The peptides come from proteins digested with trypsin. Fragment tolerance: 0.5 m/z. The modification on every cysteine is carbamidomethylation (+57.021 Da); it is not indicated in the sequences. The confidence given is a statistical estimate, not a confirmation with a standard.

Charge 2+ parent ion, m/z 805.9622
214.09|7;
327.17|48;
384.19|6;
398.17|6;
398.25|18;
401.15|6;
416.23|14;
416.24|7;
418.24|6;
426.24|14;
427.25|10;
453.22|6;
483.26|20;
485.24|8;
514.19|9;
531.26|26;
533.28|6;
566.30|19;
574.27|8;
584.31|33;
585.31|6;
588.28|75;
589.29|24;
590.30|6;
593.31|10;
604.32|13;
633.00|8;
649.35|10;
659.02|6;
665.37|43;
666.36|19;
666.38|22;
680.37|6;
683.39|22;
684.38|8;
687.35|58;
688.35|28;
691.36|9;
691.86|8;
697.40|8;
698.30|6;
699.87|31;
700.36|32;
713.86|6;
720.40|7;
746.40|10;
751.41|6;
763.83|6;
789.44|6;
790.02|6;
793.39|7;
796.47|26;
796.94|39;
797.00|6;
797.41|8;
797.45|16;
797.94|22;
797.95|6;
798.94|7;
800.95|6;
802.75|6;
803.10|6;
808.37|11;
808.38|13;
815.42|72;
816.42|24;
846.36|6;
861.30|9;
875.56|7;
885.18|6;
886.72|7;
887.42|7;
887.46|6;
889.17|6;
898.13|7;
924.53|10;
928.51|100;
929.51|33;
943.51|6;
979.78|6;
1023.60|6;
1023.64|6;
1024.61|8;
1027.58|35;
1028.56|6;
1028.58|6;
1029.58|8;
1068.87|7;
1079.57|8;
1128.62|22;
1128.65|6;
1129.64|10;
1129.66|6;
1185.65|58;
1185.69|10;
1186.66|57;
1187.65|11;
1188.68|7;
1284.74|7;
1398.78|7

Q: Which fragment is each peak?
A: 327.17 -> b3, 398.25 -> a4 or y4-H2O, 416.23 -> y4, 426.24 -> b4, 483.26 -> b5, 514.19 -> y10(2+) or y5-NH3, 531.26 -> y5, 566.30 -> b6-H2O, 584.31 -> b6, 585.31 -> b6 iso1, 588.28 -> y6, 589.29 -> y6 iso1, 593.31 -> y12(2+), 665.37 -> b7-H2O, 683.39 -> b7, 684.38 -> b7 iso1, 687.35 -> y7, 688.35 -> y7 iso1, 700.36 -> y14(2+), 796.47 -> b8, 796.94 -> prec-H2O(2+), 815.42 -> y8, 816.42 -> y8 iso1, 924.53 -> b9, 928.51 -> y9, 929.51 -> y9 iso1, 1023.64 -> b10, 1027.58 -> y10, 1028.56 -> y10 iso1, 1128.62 -> y11, 1185.65 -> y12, 1284.74 -> y13, 1398.78 -> y14

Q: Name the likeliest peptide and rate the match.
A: IVNVGTVLQVGDGIAR (prob. 99%)

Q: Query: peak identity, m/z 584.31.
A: That's b6 at m/z 584.31, in other words the first 6 residues (IVNVGT), charge 1+.

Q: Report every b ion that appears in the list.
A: b3, b4, b5, b6, b7, b8, b9 and b10.